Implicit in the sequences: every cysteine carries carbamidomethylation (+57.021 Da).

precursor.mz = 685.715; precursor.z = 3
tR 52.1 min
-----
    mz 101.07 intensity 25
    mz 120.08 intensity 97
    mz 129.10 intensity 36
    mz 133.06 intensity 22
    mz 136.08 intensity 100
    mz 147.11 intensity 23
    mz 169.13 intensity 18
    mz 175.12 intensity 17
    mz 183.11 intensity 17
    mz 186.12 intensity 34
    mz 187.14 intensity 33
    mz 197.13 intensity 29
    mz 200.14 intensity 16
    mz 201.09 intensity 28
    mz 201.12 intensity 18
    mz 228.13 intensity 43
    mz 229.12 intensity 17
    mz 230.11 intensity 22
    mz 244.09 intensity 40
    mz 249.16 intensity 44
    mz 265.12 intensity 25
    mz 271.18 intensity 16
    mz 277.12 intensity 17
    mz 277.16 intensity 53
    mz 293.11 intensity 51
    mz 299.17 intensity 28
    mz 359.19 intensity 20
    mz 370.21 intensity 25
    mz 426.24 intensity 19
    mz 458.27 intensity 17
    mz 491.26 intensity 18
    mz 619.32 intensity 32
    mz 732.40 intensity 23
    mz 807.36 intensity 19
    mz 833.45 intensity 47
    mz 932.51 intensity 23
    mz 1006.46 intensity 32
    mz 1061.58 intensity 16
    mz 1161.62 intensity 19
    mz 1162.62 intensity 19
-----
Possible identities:
* AGVAAPVTQVTQVTLQSTQR, probability 0.99
Modifications: none
Theoretical neutral mass: 2054.1120 Da
From protein: Plectin (PLEC, A0A9L0RSR0)
Protein positions: 724-743
Organism: Equus caballus
Observed mass: 2054.123 Da
Order taken from the database: A1-V3, P6-V10, T11-Q12, S17-Q19
Peak labels: {"y7": 833.45, "b3": 228.13, "y5": 619.32, "b4": 299.17, "b5": 370.21, "a2": 101.07, "y6": 732.40, "y8": 932.51, "y10 iso1": 1162.62, "internal PVTQ": 426.24, "y10": 1161.62, "y4": 491.26, "y1": 175.12, "a3": 200.14, "a4": 271.18}

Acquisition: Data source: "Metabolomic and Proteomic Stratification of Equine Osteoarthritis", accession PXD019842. The sample comes from Equus caballus. Conditions of this sample: material: synovial fluid; extract: ProteoMiner depleted. Digested with trypsin. MS instrument: Q Exactive.